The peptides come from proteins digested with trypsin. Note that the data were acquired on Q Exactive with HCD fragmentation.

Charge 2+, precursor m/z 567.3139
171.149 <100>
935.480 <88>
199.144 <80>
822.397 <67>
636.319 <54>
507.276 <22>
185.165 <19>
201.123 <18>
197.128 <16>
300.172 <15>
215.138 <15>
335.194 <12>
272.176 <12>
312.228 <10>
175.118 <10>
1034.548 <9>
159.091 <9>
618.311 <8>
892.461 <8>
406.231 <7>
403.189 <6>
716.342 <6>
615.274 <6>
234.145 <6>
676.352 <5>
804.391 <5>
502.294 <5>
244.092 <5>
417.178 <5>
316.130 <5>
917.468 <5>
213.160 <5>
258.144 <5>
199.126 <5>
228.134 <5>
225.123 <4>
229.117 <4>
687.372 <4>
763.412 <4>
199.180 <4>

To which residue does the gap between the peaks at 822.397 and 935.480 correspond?
The step is 113.083; leucine or isoleucine (L/I) has residue mass 113.084 and matches it.

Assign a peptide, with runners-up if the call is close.
VVLWETATSK, 99%

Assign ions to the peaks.
159.091 immonium W, 171.149 a2, 185.165 int. VL-CO, 199.144 b2, 213.160 int. VL, 234.145 y2, 272.176 int. LW-CO, 300.172 int. LW, 312.228 b3, 316.130 int. WE, 335.194 y3, 403.189 y7-NH3²⁺, 406.231 y4, 417.178 int. WET, 507.276 y5, 618.311 y6-H2O, 636.319 y6, 804.391 y7-H2O, 822.397 y7, 917.468 y8-H2O, 935.480 y8, 1034.548 y9

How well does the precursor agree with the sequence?
The m/z should be 567.3137 in theory, so the error is +0.4 ppm.